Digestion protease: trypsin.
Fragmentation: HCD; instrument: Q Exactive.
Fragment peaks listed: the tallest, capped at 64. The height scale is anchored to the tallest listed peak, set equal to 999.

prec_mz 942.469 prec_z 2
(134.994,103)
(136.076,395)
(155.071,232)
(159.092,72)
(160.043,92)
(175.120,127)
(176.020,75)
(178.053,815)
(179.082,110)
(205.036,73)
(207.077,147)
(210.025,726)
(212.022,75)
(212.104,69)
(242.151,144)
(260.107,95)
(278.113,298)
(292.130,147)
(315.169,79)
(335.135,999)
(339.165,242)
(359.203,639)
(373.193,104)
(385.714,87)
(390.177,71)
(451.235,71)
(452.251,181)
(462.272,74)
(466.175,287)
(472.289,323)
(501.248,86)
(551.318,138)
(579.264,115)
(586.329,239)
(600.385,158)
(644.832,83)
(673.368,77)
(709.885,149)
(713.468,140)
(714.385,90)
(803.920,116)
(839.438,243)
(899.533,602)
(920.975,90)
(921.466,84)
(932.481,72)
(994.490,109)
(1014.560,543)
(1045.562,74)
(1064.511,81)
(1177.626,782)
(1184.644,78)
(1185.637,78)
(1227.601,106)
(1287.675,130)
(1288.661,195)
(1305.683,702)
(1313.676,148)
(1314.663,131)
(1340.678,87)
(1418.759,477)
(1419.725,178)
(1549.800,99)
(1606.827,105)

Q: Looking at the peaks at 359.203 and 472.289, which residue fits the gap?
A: The distance between the peaks is 113.086, which fits the residue mass of leucine or isoleucine (L/I), 113.084.

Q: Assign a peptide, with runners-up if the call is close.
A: [Carbamyl]-YAGMLQYDGELKLPSR
ID confidence: 90%
Alternatives: none close

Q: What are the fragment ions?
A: [(136.08, "imm Y"), (175.12, "y1"), (179.08, "a1"), (207.08, "b1"), (242.15, "int. LQ"), (260.11, "b2-H2O"), (278.11, "b2"), (292.13, "int. QY"), (335.14, "b3"), (359.20, "y3"), (373.19, "int. MLQ"), (466.18, "b4"), (472.29, "y4"), (579.26, "b5"), (600.39, "y5"), (644.83, "y11-NH3++"), (709.89, "y12++"), (713.47, "y6"), (803.92, "y14++"), (839.44, "y15++"), (899.53, "y8"), (1014.56, "y9"), (1177.63, "y10"), (1287.68, "y11-H2O"), (1288.66, "y11-NH3"), (1305.68, "y11"), (1418.76, "y12"), (1549.80, "y13"), (1606.83, "y14")]

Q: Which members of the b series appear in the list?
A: b1, b2, b3, b4 and b5.

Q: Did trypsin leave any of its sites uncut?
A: The enzyme failed to cut after K12, giving a count of 1.

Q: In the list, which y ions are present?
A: y1, y3, y4, y5, y6, y8, y9, y10, y11, y12, y13, y14 and y15.